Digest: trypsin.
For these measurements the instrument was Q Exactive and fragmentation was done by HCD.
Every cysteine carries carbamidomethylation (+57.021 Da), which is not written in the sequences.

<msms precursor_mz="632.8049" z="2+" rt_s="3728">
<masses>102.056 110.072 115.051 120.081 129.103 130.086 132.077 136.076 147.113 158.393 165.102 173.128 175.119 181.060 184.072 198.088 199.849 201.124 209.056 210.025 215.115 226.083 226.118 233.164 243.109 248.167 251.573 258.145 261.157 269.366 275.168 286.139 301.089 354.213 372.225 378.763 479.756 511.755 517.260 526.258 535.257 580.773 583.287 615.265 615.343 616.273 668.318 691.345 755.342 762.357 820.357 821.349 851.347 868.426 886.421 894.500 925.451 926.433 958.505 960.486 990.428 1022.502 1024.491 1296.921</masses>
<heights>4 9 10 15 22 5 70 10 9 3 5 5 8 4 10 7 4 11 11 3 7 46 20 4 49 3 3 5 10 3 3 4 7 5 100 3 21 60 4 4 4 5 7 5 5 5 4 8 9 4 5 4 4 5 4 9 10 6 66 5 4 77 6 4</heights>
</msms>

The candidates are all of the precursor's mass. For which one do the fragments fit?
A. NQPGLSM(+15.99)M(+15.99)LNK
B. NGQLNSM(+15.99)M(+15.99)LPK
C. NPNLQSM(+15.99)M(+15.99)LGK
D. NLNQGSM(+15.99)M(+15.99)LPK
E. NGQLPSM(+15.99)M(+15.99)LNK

A - NQPGLSM(+15.99)M(+15.99)LNK.

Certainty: 0.99
Interpreted peaks: 129.10 [y_1-H2O]; 130.09 [y_1-NH3]; 147.11 [y_1]; 215.12 [a_2]; 226.08 [b_2-NH3]; 243.11 [b_2]; 258.15 [int(GLS)]; 261.16 [y_2]; 479.76 [y_9-CH4SO²⁺]; 511.76 [y_9²⁺]; 668.32 [y_5]; 691.35 [y_6-CH4SO]; 755.34 [y_6]; 868.43 [y_7]; 925.45 [y_8]; 958.51 [y_9-CH4SO]; 1022.50 [y_9]